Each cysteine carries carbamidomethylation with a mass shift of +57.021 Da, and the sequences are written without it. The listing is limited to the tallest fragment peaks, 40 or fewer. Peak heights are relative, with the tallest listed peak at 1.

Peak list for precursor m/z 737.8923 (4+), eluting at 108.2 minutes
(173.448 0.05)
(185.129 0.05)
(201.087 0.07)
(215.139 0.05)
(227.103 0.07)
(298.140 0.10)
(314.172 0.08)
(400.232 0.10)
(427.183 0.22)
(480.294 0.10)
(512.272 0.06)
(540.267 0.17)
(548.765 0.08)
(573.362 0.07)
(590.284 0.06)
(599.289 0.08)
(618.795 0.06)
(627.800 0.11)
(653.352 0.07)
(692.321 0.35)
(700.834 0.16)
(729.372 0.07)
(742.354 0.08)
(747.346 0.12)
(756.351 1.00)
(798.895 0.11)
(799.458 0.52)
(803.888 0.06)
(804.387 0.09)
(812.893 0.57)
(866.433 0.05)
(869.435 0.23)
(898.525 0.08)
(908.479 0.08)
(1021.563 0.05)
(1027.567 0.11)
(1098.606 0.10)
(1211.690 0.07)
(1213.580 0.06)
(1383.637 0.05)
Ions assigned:
185.129 internal LA
201.087 internal AE
227.103 internal PE
298.140 internal PEA
314.172 internal LAE
400.232 y7 2+
427.183 internal PEAE
540.267 internal PEAEI
548.765 b10 2+
573.362 y5
590.284 b11-H2O 2+
599.289 b11 2+
618.795 b12-H2O 2+
627.800 b12 2+
653.352 internal PEAEIL
692.321 b13 2+
729.372 b7
747.346 b14-H2O 2+
756.351 b14 2+
799.458 y7
803.888 b15-H2O 2+
804.387 b15-NH3 2+
812.893 b15 2+
866.433 b8
869.435 b16 2+
898.525 y8
1027.567 y9
1098.606 y10
1211.690 y11
1383.637 b13
Potential peptides: {"GRVLGMDHTETGEQLLLAEVPEAEILK": "99%"}
Mods: none | Elemental formula: C128H214N34O43S | Error: +2.6 ppm | Matched intensity: 86% | Backbone bonds with an ion: 14 of 26 | Order taken from the database: G1-D7, T9-E10, P21-E22, A23-K27

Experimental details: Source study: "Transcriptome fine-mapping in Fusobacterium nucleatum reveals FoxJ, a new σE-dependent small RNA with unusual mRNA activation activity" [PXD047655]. In terms of species, the sample is from Fusobacterium nucleatum subsp. nucleatum ATCC 23726. Sample conditions: strain: ATCC 23726; material: cells; genome: NZ_CP028109.1. The protein sample was treated with trypsin for digestion. These are HCD spectra acquired on Orbitrap Fusion.